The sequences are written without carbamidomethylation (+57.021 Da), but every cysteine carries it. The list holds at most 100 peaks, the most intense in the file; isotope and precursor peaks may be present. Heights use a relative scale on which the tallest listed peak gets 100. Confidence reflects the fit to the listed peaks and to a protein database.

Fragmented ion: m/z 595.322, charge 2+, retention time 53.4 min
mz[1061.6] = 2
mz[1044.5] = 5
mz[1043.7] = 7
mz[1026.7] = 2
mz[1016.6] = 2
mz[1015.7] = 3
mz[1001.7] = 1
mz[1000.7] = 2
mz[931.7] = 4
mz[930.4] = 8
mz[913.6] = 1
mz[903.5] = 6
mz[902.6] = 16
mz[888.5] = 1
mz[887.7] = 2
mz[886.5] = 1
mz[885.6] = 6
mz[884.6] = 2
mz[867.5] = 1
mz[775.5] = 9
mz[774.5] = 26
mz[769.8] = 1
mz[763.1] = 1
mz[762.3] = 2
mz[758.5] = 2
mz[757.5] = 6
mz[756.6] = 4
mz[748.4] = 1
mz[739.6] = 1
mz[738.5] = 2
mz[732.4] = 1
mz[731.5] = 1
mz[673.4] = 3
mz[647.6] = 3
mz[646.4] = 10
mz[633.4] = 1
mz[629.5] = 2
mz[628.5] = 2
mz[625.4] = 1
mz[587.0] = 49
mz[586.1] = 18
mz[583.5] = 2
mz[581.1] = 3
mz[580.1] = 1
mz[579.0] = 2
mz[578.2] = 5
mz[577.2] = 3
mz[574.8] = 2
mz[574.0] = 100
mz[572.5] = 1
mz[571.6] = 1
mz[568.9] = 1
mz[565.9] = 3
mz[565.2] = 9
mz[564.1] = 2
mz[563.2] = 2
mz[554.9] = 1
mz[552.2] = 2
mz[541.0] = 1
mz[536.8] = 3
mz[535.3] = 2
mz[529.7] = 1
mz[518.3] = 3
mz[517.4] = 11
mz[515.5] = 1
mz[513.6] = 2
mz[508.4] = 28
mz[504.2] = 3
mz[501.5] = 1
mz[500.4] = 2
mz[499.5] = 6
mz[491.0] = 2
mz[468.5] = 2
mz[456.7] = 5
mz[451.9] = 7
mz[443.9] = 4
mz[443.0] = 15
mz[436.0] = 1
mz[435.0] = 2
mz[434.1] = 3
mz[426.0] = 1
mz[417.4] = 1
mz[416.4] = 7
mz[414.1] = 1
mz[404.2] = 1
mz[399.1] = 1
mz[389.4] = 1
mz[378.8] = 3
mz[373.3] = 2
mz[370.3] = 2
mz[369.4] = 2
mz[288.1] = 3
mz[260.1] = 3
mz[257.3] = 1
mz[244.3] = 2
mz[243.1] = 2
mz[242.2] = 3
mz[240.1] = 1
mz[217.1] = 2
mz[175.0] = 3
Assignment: [Carbamyl]-MIQQETRLK
Posterior probability: 90%
Mods: carbamylation on the N-terminus | Calculated mass: 1188.6285 Da | Explained intensity: 38% | Backbone bonds with an ion: 7 of 8 | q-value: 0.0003 | Protein match: Large ribosomal subunit protein uL14 (rplN, P12875) | Protein positions: 1-9 | Species: Bacillus subtilis | Stretches of unproven order: T6-R7
Identified fragments:
mz,ion
508.4,y8^2
774.5,y6
586.1,prec-H2O^2
902.6,y7
443.0,y7-H2O^2
517.4,y4
646.4,y5
775.5,y6 M+1
930.4,b7
451.9,y7^2
1043.7,b8
903.5,y7 M+1
885.6,y7-NH3
1044.5,b8 M+1
288.1,b2
647.6,y5 M+1
518.3,y4 M+1
673.4,b5
175.0,b1
242.2,y2-H2O
628.5,y5-H2O
886.5,y7-NH3 M+1

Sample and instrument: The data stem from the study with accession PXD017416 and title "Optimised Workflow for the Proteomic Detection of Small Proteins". The sample is from Bacillus subtilis subsp. subtilis str. 168. Peptides were generated by digestion with trypsin. The experiment used CID for fragmentation. Fragment masses are of low resolution, good to about 0.5 m/z.